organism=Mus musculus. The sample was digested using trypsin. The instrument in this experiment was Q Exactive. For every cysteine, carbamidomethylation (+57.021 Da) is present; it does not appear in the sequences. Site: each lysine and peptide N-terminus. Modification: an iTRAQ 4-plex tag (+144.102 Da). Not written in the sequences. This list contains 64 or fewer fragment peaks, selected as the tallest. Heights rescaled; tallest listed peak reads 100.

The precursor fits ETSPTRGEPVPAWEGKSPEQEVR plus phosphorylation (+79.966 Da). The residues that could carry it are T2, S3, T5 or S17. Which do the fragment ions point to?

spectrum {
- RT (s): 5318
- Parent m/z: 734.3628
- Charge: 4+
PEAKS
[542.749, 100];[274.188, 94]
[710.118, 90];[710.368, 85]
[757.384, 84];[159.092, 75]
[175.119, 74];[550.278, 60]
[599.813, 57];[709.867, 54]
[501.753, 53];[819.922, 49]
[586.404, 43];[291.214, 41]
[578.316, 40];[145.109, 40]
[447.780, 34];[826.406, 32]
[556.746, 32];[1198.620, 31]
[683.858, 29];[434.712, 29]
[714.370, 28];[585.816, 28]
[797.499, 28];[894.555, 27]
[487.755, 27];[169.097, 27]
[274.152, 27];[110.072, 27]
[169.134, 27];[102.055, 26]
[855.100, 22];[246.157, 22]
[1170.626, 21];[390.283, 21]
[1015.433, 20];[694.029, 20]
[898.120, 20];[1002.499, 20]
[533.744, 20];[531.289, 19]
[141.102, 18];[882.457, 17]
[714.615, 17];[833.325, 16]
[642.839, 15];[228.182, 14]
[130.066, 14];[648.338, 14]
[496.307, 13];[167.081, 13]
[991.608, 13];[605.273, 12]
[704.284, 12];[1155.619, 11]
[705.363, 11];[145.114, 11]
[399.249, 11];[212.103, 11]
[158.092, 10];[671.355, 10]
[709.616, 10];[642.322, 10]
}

It sits on S17: ETSPTRGEPVPAWEGKS(+79.97)PEQEVR. The signal assigned to b8++ at 501.753, b9++ at 550.278 and b10++ at 599.813 is compatible with S17 and not with T5. The signal assigned to b8++ at 501.753, b9++ at 550.278 and b10++ at 599.813 is compatible with S17 and not with S3. The ion evidence from b8++ at 501.753, b9++ at 550.278 and b10++ at 599.813 matches a modified S17 and not a modification on T2.

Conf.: very high
Matched peaks:
  175.119 y1
  274.188 y2
  531.289 y4
  757.384 y6
  274.152 b1
  1002.499 b8
  501.753 b8++
  550.278 b9++
  1198.620 b10
  599.813 b10++
  648.338 b11++
  683.858 b12++
  158.092 y1-NH3
  826.406 y7-H3PO4
  1155.619 y9-H3PO4
  578.316 y9-H3PO4++
  642.839 y10-H3PO4++
  819.922 y13-H3PO4++
  642.322 b5-H2O
  246.157 a1
  1170.626 a10
  709.867 precursor-H3PO4++++
  141.102 internal-PA-CO
  169.097 internal-PA
  102.055 imm. E
  159.092 imm. W
  145.109 intact tag
  710.118 precursor-H3PO4++++ isotope
  710.368 precursor-H3PO4++++ 2nd isotope